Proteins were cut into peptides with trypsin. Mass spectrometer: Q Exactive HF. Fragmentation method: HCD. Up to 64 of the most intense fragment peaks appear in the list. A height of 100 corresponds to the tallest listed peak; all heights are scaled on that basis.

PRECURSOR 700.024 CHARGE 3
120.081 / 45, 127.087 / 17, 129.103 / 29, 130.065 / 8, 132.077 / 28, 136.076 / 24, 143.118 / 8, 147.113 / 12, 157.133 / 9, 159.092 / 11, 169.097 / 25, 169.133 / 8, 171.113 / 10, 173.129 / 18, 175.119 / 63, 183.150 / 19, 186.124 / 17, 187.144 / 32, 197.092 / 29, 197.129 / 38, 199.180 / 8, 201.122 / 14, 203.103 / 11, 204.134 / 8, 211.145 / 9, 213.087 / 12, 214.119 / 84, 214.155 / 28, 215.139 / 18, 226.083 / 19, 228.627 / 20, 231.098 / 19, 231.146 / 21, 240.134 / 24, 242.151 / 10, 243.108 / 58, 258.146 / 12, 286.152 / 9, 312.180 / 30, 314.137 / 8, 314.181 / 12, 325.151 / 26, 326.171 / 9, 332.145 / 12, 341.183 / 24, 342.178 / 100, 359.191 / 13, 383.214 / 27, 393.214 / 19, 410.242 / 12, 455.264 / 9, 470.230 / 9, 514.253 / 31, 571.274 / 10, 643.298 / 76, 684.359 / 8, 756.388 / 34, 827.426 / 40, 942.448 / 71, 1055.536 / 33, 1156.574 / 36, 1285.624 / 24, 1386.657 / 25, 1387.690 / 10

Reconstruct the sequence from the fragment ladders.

The precursor at m/z 700.024, charge 3+, has a neutral mass of 2097.050 Da.

The y series goes from the C-terminus, and its starting value is water plus a proton (19.018):
y1 175.119: +156.101 = R
y2 312.180: +137.061 = H
y3 383.214: +71.034 = A
y4 514.253: +131.039 = M
y5 643.298: +129.045 = E
y6 756.388: +113.090 = L/I
y7 827.426: +71.038 = A
y8 942.448: +115.022 = perhaps D
y9 1055.536: +113.088 = L/I
y10 1156.574: +101.038 = T
y11 1285.624: +129.050 = E
y12 1386.657: +101.033 = T
From the final y ion to the whole peptide (MH+): 711.40 = an unread stretch

b ions in order from the N-terminus, measured from a proton (1.007):
b2 214.119: +213.112 = tentatively G + R, or N + V, order unknown
b3 342.178: +128.059 = Q
b4 455.264: +113.086 = L/I

Joining the ladders at b 455.264 and y 1386.657: 257.14 = tentatively E + K, or R + T, order unknown

Combined: {213.112}QL{257.14}TETL{115.022}ALEMAHR. These steps give only the mass of each gap. Leu and Ile weigh the same, so both are written L.

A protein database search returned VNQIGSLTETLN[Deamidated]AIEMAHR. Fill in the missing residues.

- VN: calculated 213.111, observed 213.112
- GSL: calculated 257.138, observed 257.14
- N[Deamidated]: calculated 115.027, observed 115.022
Whole peptide: calculated 2097.052 Da, measured 2097.050.

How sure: firm
Peaks accounted for: 175.119 y1+, 312.180 y2+, 383.214 y3+, 514.253 y4+, 643.298 y5+, 756.388 y6+, 827.426 y7+, 942.448 y8+, 1055.536 y9+, 1156.574 y10+, 1285.624 y11+, 1386.657 y12+, 214.119 b2+, 342.178 b3+, 455.264 b4+, 197.092 b2-NH3+, 325.151 b3-NH3+, 186.124 a2+, 314.181 a3+, 143.118 int. IG-CO, 171.113 int. IG, 173.129 int. SL-CO, 187.144 int. LT-CO, 197.129 int. LT-H2O, 201.122 int. SL, 203.103 int. TE-CO, 213.087 int. TE-H2O, 214.155 int. QI-CO, 215.139 int. LT, 231.098 int. TE, 240.134 int. IGS-H2O, 242.151 int. QI, 243.108 int. NQ, 258.146 int. IGS, 314.137 int. TET-H2O, 332.145 int. TET, 359.191 int. GSLT